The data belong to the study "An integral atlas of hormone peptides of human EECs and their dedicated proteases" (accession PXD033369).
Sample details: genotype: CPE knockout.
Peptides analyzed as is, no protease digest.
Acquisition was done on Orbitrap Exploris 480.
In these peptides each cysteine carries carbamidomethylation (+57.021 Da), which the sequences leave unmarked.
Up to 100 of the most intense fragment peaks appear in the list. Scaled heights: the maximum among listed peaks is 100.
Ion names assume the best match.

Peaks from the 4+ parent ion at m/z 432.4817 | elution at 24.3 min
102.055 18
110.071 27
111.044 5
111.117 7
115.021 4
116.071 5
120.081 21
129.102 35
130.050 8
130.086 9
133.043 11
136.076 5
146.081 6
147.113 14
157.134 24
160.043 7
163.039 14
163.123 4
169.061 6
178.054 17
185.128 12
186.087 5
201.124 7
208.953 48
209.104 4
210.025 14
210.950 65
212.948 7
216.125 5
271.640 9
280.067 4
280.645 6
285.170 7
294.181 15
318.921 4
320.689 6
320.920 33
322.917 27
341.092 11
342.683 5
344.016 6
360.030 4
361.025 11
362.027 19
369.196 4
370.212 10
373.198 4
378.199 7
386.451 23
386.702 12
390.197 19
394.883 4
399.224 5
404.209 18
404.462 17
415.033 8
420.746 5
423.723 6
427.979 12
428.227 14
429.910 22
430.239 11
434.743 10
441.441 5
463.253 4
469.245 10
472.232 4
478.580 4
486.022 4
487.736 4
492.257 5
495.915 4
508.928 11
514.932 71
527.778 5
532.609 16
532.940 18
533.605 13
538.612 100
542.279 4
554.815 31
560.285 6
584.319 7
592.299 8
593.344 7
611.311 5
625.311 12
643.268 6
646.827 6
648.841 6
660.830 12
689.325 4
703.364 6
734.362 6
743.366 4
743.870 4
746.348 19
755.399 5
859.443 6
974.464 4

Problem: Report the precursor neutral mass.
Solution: The neutral mass is 1725.898 Da, from (m/z − 1.00728) × 4.

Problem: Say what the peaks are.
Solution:
147.113  y1
294.181  y2
216.125  y3 2+
560.285  y4
280.645  y4 2+
689.325  y5
746.348  y6
859.443  y7
974.464  y8
487.736  y8 2+
625.311  y10 2+
703.364  y11 2+
469.245  y11 3+
514.932  y12 3+
386.451  y12 4+
538.612  y13 3+
404.209  y13 4+
185.128  b2
434.743  b7 2+
584.319  b10 2+
648.841  b11 2+
478.580  b12 3+
129.102  y1-H2O
130.086  y1-NH3
542.279  y4-H2O
271.640  y4-H2O 2+
157.134  a2
427.979  p-H2O 4+
428.227  p-NH3 4+
102.055  Imm-E
110.071  Imm-H
120.081  Imm-F
386.702  y12 4+ isotope
404.462  y13 4+ isotope

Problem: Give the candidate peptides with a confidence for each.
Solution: IAHRFKDLGEEHFK 99%